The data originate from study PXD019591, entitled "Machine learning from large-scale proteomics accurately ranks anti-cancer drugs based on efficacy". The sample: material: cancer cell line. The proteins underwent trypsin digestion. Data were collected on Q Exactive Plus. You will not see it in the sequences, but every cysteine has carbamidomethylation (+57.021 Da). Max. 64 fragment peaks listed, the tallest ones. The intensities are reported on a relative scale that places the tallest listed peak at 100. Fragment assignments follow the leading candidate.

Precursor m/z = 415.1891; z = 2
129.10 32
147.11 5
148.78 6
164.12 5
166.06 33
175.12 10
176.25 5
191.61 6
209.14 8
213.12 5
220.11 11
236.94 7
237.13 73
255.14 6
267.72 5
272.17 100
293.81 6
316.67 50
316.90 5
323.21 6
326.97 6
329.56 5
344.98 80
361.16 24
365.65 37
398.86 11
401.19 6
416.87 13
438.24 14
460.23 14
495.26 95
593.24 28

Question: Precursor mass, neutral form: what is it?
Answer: Mass (neutral) 828.364 Da, computed as (m/z − 1.00728) × 2.

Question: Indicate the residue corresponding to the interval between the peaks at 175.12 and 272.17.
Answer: Gap of 97.05 observed, consistent with residue mass 97.05 for proline (P).

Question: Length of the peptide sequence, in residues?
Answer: It has 7 residues.

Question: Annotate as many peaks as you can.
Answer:
* 175.12 = y1+
* 209.14 = a2+
* 237.13 = b2+
* 255.14 = y2-NH3+
* 272.17 = y2+
* 316.67 = y6-H3PO4++
* 365.65 = y6++
* 438.24 = y4-H3PO4+
* 460.23 = b5-H3PO4+
* 495.26 = y5-H3PO4+
* 593.24 = y5+

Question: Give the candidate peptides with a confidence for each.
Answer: {"VHGPS(+79.97)PR": 0.99}

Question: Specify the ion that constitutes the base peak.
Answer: Identity of m/z 272.17: y2+ - the last 2 residues (PR), charge 1+.